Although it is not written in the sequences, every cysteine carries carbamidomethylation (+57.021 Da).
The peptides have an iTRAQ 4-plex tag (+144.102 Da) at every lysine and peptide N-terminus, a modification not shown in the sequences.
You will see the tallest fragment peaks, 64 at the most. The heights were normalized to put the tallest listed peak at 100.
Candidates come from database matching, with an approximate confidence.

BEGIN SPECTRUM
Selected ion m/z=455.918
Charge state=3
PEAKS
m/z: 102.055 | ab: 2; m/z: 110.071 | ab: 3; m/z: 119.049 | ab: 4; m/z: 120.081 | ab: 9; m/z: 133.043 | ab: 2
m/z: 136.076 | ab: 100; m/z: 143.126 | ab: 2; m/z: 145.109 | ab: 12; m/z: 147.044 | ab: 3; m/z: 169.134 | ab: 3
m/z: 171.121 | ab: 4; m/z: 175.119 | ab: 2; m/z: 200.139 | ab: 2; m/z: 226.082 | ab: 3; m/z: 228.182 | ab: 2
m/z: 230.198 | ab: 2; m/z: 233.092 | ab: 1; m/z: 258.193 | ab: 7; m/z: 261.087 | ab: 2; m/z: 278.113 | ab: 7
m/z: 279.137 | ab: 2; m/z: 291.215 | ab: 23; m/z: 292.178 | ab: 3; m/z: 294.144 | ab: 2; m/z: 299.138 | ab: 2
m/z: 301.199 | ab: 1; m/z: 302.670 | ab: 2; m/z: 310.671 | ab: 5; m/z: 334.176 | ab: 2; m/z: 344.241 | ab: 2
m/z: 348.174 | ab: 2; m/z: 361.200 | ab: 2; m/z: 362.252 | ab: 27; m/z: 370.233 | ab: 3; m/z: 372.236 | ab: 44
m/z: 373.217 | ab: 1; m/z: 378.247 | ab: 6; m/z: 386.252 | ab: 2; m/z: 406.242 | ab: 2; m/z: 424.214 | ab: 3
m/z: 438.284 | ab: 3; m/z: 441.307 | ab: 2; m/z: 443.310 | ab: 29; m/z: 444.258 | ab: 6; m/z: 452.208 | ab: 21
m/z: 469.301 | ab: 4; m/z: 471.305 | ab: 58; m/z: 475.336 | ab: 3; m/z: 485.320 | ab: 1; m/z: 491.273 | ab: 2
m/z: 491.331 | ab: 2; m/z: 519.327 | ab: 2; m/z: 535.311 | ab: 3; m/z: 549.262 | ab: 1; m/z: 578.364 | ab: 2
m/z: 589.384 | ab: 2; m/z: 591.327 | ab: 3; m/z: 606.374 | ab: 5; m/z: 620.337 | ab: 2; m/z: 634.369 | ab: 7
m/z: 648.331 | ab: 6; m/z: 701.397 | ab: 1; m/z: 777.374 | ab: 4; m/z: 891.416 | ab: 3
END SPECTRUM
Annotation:
291.215: y1 +K
362.252: y2 +A
475.336: y3 +I
589.384: y4 +N
292.178: b1 +F
452.208: b2 +C
549.262: b3 +P
648.331: b4 +V
777.374: b5 +E
891.416: b6 +N
344.241: y2-H2O
701.397: y5-NH3
424.214: a2
620.337: a4
102.055: immonium E
120.081: immonium F
133.043: immonium C(cam)
145.109: cleaved tag
Likeliest peptide: FCPVENIAK (confident, 99%)
PTMs: only the fixed ones; Molecular formula: C56[13C]6H100N14[15N]2O16S; Calculated mass: 1364.7366 Da; Share of listed intensity explained: 26%; Bonds covered: 8 of 8; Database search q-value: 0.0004; Protein's organism: Mus musculus; Order not fixed by the main ion series: none

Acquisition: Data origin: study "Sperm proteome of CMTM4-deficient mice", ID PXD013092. The specimen is from Mus musculus. Recorded for this sample: material: sperm; itraq mix: Cmtm4 knockout and wild type. Proteins were digested with trypsin. Acquired on Q Exactive.